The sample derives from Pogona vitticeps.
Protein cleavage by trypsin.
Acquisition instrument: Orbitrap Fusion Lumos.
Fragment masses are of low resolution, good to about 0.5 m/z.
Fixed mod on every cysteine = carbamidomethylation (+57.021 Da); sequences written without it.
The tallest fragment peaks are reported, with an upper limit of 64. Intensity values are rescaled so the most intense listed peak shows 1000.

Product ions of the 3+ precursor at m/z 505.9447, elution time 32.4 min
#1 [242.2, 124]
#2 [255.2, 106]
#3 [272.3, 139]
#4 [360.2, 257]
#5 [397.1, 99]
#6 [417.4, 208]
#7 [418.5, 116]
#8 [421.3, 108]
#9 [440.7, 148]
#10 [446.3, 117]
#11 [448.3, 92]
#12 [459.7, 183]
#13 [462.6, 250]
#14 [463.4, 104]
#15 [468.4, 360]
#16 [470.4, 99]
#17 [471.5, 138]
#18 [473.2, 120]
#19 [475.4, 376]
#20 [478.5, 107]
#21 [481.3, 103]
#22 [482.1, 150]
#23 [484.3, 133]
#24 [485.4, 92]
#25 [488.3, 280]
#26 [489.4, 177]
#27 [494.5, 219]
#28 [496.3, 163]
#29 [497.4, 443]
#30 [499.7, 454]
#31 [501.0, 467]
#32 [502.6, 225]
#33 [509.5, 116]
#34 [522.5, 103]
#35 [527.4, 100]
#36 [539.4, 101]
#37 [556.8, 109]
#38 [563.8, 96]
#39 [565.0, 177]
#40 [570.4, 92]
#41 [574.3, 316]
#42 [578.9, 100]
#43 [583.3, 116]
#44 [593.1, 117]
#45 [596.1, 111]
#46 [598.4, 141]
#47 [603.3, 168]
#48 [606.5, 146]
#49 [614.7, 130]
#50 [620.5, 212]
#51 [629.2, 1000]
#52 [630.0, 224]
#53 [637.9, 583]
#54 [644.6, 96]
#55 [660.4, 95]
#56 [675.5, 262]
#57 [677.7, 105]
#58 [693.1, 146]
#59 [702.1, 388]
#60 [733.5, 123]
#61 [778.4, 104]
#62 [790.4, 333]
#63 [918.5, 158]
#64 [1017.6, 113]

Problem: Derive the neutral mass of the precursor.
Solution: The calculation (m/z − 1.00728) × 3 returns 1514.812 Da.

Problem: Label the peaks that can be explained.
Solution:
242.2  b2
360.2  y3
421.3  b7++
468.4  y12+++
475.4  y4
481.3  b4-H2O
509.5  y9++
574.3  y5
578.9  b10++
598.4  b5
637.9  y11++
675.5  y6
702.1  y12++
790.4  y7
918.5  y8
1017.6  y9

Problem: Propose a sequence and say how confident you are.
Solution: LKQEVKDTVDGQR (confidence 99%)

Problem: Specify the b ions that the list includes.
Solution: b2, b5, b7 and b10.

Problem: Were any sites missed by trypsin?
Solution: 2, namely after K2 and K6.

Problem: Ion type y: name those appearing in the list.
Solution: y3, y4, y5, y6, y7, y8, y9, y11 and y12.